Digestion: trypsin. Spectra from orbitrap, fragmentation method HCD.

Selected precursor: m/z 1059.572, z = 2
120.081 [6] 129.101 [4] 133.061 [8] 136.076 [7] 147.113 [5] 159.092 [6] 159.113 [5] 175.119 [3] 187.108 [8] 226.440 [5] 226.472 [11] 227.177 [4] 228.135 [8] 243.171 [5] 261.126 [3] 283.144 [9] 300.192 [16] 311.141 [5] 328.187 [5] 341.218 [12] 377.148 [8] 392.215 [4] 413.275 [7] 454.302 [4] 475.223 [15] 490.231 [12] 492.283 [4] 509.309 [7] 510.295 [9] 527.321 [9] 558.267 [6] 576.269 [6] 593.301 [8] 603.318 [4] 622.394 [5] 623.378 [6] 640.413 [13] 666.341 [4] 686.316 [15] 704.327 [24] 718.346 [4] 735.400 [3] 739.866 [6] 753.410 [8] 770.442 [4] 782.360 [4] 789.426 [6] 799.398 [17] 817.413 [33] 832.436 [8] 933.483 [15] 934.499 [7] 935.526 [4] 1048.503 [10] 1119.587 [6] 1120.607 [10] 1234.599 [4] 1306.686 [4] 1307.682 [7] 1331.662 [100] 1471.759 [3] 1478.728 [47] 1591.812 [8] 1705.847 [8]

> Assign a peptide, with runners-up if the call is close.
SVLLNIFPSVDTPVCATSVR
Probability correct: 99%

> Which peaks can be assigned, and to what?
120.081 [F immonium], 159.113 [a2], 175.119 [y1], 187.108 [b2], 227.177 [internal-LL], 228.135 [internal-LN], 300.192 [b3], 341.218 [internal-LLN], 413.275 [b4], 454.302 [internal-LLNI], 509.309 [b5-H2O], 510.295 [b5-NH3], 527.321 [b5], 622.394 [b6-H2O], 623.378 [b6-NH3], 666.341 [y13^2], 718.346 [y7-NH3], 739.866 [y14^2], 770.442 [b7-NH3], 832.436 [y8], 933.483 [y9], 1048.503 [y10], 1234.599 [y12], 1331.662 [y13], 1478.728 [y14], 1591.812 [y15], 1705.847 [y16]

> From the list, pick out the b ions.
b2, b3, b4 and b5.